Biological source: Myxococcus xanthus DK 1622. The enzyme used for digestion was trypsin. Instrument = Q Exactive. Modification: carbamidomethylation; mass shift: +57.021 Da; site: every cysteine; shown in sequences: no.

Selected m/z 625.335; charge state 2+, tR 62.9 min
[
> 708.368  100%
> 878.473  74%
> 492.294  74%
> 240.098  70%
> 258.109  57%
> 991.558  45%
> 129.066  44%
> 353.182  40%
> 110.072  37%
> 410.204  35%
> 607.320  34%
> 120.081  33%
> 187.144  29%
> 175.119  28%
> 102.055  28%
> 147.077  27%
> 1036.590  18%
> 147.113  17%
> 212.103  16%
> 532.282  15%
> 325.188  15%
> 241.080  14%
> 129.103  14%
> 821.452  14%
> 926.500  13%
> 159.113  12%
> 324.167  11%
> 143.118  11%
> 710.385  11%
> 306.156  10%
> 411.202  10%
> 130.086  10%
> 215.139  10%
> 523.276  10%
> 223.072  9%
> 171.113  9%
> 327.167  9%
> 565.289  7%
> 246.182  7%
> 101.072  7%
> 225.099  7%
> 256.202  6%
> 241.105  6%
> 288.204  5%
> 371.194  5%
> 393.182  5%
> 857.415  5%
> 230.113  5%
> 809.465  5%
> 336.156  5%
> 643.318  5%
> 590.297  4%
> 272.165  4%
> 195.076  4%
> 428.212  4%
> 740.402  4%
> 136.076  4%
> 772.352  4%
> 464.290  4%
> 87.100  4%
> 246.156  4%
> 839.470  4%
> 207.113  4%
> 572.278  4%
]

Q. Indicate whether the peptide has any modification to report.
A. The answer is no.

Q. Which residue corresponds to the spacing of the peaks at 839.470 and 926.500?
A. The distance between the peaks is 87.030, which fits the residue mass of serine (S), 87.032.

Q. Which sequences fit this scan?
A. SVHSVFEAFVK
Reliability: near certain, 98%

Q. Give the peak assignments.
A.
102.055 → immonium E
110.072 → immonium H
120.081 → immonium F
129.103 → y1-H2O
130.086 → y1-NH3
147.113 → y1
159.113 → a2
246.182 → y2
306.156 → b3-H2O
324.167 → b3
411.202 → b4
464.290 → y4
523.276 → y9-H2O++
532.282 → y9++
740.402 → y6
821.452 → y7-H2O
839.470 → y7
857.415 → b8
926.500 → y8
Likely also present: EQLGITDGFIR [z=2] - y1 175.119, b2 258.109, y2 288.204, b3 371.194, b4 428.212, y4 492.294, y5 607.320, y6 708.368, y8 878.473, y9 991.558